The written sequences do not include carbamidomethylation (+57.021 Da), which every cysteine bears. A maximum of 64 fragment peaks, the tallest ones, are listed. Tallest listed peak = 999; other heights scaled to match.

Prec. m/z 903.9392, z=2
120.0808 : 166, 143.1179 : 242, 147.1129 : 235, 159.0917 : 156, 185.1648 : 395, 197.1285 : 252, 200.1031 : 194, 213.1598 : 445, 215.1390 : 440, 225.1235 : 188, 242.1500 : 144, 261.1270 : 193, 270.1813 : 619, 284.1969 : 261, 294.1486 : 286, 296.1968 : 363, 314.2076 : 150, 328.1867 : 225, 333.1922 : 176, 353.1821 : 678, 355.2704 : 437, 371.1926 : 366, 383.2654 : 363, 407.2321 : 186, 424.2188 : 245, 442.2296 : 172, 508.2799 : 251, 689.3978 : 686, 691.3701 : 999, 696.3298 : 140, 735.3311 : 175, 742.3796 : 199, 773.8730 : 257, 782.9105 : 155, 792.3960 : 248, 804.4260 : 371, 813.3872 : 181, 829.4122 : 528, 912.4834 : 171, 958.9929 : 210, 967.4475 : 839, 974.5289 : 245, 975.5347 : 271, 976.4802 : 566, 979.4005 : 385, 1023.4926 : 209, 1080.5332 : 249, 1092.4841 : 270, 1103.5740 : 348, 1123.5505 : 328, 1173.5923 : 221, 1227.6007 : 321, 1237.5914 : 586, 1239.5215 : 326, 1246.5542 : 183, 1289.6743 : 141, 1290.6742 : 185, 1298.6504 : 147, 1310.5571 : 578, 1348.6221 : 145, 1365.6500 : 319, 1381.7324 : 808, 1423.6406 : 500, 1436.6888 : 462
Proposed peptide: EIQAQNFFSSFTLM(ox)K (very strong)
Elemental formula: C82H123N19O25S | Monoisotopic mass: 1805.8658 Da | Error: -1.1 ppm | Matched intensity: 35% | Backbone bonds with an ion: 11 of 14 | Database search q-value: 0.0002 | Source protein: N-acetyl-D-glucosamine kinase (NAGK, Q9UJ70) | Location: 292-306 | Species: Homo sapiens | Order not fixed by the main ion series: E1-Q3, S10-F11
Ions assigned:
120.0808 : 166 "F immonium", 143.1179 : 242 "?", 147.1129 : 235 "y(1)", 159.0917 : 156 "?", 185.1648 : 395 "?", 197.1285 : 252 "?", 200.1031 : 194 "?", 213.1598 : 445 "?", 215.1390 : 440 "a(2)", 225.1235 : 188 "b(2)-H2O", 242.1500 : 144 "?", 261.1270 : 193 "?", 270.1813 : 619 "?", 284.1969 : 261 "?", 294.1486 : 286 "y(2)", 296.1968 : 363 "?", 314.2076 : 150 "?", 328.1867 : 225 "?", 333.1922 : 176 "?", 353.1821 : 678 "b(3)-H2O", 355.2704 : 437 "?", 371.1926 : 366 "b(3)", 383.2654 : 363 "?", 407.2321 : 186 "y(3)", 424.2188 : 245 "b(4)-H2O", 442.2296 : 172 "b(4)", 508.2799 : 251 "y(4)", 689.3978 : 686 "?", 691.3701 : 999 "?", 696.3298 : 140 "?", 735.3311 : 175 "?", 742.3796 : 199 "y(6)", 773.8730 : 257 "y(13)-H2O 2+", 782.9105 : 155 "?", 792.3960 : 248 "?", 804.4260 : 371 "?", 813.3872 : 181 "b(7)-H2O", 829.4122 : 528 "y(7)", 912.4834 : 171 "y(8)-CH4SO", 958.9929 : 210 "?", 967.4475 : 839 "?", 974.5289 : 245 "?", 975.5347 : 271 "?", 976.4802 : 566 "y(8)", 979.4005 : 385 "?", 1023.4926 : 209 "?", 1080.5332 : 249 "?", 1092.4841 : 270 "?", 1103.5740 : 348 "?", 1123.5505 : 328 "y(9)", 1173.5923 : 221 "y(10)-CH4SO", 1227.6007 : 321 "?", 1237.5914 : 586 "y(10)", 1239.5215 : 326 "?", 1246.5542 : 183 "?", 1289.6743 : 141 "?", 1290.6742 : 185 "?", 1298.6504 : 147 "?", 1310.5571 : 578 "?", 1348.6221 : 145 "y(11)-NH3", 1365.6500 : 319 "y(11)", 1381.7324 : 808 "?", 1423.6406 : 500 "?", 1436.6888 : 462 "y(12)"
Probable co-eluting peptide: VIDVFAM(ox)PQSGTGVSVEAVDPVFQAK, charge 3, m/z 903.13; its peaks: 213.1598 = b(2), 328.1867 = b(3), 689.3978 = y(6), 792.3960 = b(7), 804.4260 = y(7), 974.5289 = y(9), 1103.5740 = y(10), 1289.6743 = y(12)

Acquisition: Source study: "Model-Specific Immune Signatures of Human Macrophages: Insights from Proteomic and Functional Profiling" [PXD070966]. The origin of the sample is Homo sapiens. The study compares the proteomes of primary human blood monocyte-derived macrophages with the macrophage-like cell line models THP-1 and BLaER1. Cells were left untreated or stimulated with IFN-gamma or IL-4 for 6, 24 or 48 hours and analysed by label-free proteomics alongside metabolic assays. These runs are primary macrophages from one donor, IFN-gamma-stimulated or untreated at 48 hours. Sample details: material: PBMC-derived macrophages; treatment: untreated; time: 48 h; medium: RPMI-1640 with 5% human serum and M-CSF. The proteins were cleaved with trypsin. Fragmentation was carried out by HCD, with Orbitrap Exploris 480 as the instrument.